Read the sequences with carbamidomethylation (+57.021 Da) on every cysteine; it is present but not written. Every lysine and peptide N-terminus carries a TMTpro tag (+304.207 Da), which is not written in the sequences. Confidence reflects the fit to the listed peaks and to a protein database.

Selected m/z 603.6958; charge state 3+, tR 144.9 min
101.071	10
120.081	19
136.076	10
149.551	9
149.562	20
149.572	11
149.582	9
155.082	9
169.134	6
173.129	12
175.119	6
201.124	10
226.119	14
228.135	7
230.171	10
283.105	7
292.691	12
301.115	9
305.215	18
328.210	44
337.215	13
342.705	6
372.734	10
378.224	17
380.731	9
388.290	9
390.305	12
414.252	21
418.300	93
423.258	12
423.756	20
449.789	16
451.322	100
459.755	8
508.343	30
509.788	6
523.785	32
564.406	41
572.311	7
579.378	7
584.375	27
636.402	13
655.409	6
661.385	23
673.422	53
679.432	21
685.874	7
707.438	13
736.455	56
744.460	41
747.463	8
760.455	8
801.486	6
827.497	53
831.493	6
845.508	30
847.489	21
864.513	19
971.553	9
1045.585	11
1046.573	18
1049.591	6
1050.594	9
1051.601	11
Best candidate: GLGEVAGTIAGQK, probability 0.85
Monoisotopic mass: 1808.0653 Da; Protein: N(6)-adenosine-methyltransferase catalytic subunit METTL3 (Mettl3, Q8C3P7); Residues: 165-177; Taxon: Mus musculus; Order not shown by the fragments: G1-E4, G7-I9
Peak labels:
101.071: imm. Q
305.215: cleaved tag
451.322: y1
579.378: y2
636.402: y3
661.385: b4
707.438: y4
760.455: b5
831.493: b6
971.553: b8-H2O
Looks chimeric with: LPSAATVQGDLK (3+, m/z 603.36): y2 564.406, b4 673.422, y3 679.432, y4 736.455, b5 744.460, b6 845.508, y5 864.513

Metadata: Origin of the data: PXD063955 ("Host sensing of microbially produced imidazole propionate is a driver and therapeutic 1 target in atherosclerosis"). The biological material was derived from Mus musculus. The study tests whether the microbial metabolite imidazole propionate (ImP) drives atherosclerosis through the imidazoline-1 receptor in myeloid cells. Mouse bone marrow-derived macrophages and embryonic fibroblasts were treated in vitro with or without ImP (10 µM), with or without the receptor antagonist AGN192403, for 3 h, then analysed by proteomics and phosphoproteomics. Proteins were digested with trypsin. Measured on Orbitrap Fusion (HCD).